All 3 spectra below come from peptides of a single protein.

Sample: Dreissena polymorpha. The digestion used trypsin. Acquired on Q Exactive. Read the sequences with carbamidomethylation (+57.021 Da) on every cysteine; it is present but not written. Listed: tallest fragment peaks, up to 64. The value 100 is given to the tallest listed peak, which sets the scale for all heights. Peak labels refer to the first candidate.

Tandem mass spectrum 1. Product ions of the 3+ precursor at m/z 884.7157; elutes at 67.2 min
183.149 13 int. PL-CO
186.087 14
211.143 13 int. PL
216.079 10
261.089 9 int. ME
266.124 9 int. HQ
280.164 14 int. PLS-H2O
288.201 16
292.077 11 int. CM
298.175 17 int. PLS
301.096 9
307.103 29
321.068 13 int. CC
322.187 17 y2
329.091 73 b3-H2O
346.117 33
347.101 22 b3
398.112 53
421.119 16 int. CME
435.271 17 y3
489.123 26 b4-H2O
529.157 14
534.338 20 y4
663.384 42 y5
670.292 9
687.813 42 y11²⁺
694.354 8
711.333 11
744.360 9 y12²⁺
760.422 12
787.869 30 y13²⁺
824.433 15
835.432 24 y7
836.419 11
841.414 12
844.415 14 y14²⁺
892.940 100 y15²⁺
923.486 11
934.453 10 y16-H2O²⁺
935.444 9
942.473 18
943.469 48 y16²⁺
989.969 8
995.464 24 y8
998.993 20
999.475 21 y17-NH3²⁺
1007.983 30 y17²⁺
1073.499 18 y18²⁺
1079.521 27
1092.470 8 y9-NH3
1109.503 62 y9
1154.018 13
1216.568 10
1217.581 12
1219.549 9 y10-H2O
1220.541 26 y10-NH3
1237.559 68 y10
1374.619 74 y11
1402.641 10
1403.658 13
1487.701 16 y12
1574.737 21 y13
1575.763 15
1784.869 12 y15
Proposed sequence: EGCCMETPLSLHQNCGDEVLFR (confidence 99%)

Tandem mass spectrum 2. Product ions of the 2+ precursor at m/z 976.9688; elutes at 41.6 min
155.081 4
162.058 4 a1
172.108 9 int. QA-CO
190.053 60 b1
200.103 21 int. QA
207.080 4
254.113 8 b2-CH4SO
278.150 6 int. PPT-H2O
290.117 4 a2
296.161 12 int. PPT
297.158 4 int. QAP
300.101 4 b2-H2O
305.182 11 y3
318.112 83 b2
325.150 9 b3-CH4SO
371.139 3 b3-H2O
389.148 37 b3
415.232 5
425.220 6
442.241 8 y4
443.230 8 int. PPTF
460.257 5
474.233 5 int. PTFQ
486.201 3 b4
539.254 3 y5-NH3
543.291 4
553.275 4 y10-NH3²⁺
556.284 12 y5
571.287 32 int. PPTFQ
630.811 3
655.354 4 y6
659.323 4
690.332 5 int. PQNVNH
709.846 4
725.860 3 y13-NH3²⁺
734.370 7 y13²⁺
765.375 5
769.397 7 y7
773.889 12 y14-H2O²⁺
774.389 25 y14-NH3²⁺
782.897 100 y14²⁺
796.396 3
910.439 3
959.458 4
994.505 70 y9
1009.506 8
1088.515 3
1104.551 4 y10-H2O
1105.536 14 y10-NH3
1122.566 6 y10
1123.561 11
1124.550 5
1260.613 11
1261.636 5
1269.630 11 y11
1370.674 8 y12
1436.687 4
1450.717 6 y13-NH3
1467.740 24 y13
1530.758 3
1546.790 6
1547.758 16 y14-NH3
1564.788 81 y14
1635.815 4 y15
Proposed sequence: (ac)-M(ox)QAPPTFQPQNVNHGTK (confidence 99%)

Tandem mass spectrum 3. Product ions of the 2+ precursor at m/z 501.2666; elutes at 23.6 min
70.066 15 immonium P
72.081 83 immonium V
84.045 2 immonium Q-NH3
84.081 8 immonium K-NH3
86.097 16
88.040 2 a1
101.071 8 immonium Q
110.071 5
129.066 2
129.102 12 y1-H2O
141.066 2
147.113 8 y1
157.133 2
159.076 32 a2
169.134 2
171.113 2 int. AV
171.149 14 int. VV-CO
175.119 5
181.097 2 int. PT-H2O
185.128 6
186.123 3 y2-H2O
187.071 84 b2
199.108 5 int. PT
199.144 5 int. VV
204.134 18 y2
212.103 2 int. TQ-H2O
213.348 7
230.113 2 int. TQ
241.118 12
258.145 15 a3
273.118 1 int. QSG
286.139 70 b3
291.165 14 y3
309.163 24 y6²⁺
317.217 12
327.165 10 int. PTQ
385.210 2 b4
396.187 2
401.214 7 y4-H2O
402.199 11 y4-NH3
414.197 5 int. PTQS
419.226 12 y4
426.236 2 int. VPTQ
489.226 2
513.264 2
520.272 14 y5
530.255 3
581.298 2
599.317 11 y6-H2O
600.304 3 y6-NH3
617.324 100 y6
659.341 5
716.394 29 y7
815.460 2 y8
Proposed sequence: DAVVPTQSGK (confidence 99%)

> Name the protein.
Transglutaminase-like domain-containing protein (DPMN_165243, A0A9D4EVQ6).

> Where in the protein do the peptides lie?
MQAPPTFQPQNVNHGTK (1-17), DAVVPTQSGK (379-388), EGCCMETPLSLHQNCGDEVLFR (1213-1234).

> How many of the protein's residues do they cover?
The peptides cover 49 of the 1299 residues, i.e. 4%.